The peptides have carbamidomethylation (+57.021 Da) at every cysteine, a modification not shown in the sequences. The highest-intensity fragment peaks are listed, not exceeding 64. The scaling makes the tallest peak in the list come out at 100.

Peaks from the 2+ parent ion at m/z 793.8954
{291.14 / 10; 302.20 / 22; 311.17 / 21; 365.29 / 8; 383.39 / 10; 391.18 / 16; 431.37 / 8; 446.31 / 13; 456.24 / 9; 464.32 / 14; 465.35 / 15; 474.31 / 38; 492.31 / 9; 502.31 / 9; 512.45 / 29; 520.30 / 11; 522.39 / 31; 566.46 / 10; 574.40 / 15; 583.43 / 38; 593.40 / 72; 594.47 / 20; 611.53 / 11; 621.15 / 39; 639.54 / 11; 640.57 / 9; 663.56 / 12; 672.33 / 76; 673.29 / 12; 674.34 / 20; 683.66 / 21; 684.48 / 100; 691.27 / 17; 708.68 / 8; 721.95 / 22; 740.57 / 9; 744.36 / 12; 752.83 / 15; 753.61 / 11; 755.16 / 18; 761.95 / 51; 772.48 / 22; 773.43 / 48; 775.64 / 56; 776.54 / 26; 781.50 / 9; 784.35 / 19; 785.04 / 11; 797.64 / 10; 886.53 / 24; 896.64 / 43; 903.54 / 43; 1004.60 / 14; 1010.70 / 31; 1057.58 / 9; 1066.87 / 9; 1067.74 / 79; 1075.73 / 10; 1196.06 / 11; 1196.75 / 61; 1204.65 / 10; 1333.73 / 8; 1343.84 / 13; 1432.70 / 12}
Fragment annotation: [(684.48, "y6"), (1067.74, "y10"), (672.33, "y12++"), (1196.75, "y11"), (773.43, "b8-NH3"), (903.54, "b9"), (896.64, "y8"), (583.43, "y5"), (1010.70, "y9"), (512.45, "y4"), (886.53, "b9-NH3"), (772.48, "b8-H2O"), (721.95, "y13++"), (674.34, "b7-NH3"), (691.27, "b7"), (391.18, "b4"), (1004.60, "b10"), (1343.84, "y12"), (1432.70, "b14"), (520.30, "b5"), (785.04, "precursor-H2O++"), (1204.65, "b12"), (1075.73, "b11"), (383.39, "y3"), (566.46, "y5-NH3"), (797.64, "y7"), (492.31, "a5"), (1057.58, "b11-H2O"), (502.31, "b5-H2O"), (365.29, "y3-H2O"), (1333.73, "b13")]
Likeliest peptide: SGVM(ox)EGNVITAEEVK(+8)
Est. probability: 99%
Modifications: oxidation on M4 and a heavy SILAC label on K15
Chemical formula: C59[13C]6H111N15[15N]2O26S
Calculated monoisotopic mass: 1585.7749 Da
Error: +0.9 ppm
Intensity explained: 56%
Backbone bonds with an ion: 13 of 14
Source protein: Large ribosomal subunit protein uL10 (rplJ, A6QEJ1)
Residues: 110-124
Observed mass: 1585.776 Da

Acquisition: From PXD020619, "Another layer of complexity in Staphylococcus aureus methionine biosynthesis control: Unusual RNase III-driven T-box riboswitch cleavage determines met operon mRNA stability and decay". Organism(s): Staphylococcus aureus subsp. aureus str. Newman. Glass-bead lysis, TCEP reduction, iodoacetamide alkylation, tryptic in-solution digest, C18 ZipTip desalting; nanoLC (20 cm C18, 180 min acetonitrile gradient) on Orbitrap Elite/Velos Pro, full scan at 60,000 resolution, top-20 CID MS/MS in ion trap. Proteins were cut into peptides with trypsin. MS2 fragmentation method: CID. Fragment m/z values are accurate only to about 0.5.